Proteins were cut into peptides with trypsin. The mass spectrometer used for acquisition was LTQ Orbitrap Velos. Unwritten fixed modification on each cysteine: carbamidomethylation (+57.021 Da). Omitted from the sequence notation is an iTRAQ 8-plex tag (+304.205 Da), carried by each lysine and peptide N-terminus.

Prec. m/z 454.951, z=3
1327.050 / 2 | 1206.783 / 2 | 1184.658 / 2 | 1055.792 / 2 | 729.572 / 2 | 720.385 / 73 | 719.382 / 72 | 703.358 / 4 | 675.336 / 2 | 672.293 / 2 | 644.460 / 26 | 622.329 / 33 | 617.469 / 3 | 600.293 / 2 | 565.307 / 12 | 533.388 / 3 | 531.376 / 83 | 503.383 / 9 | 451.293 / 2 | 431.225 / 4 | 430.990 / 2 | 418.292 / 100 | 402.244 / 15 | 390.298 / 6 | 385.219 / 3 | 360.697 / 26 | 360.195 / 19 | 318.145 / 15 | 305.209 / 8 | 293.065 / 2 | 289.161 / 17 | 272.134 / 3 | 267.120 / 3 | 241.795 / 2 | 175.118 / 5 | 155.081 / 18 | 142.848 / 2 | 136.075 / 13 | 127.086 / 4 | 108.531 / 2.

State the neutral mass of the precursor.
The value is 1361.831 Da, the product of (m/z − 1.00728) and 3.

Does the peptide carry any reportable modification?
Nope.

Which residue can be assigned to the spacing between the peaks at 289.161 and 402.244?
Measured gap 113.083 versus residue mass 113.084: a match to leucine or isoleucine (L/I).

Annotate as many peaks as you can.
418.292 [b1], 531.376 [b2], 719.382 [y7], 622.329 [y6], 644.460 [b3], 360.195 [y7^2+], 155.081 [int(PG)], 289.161 [y3], 318.145 [int(PGY)], 402.244 [y4], 136.075 [imm Y], 565.307 [y5], 503.383 [a2], 305.209 [whole tag], 390.298 [a1], 175.118 [y1], 127.086 [int(PG-CO)], 431.225 [int(IPGY)], 272.134 [y3-NH3], 385.219 [y4-NH3]

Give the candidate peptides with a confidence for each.
LIIPGYIGGR, probability 99%

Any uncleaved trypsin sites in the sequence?
No missed sites.

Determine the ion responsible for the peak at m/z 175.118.
m/z 175.118, ion y1, the last residue (R), charge 1+.

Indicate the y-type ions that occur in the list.
y1, y3, y4, y5, y6 and y7.

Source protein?
Nitrate reductase (Q5EZ46), residues 296 to 305.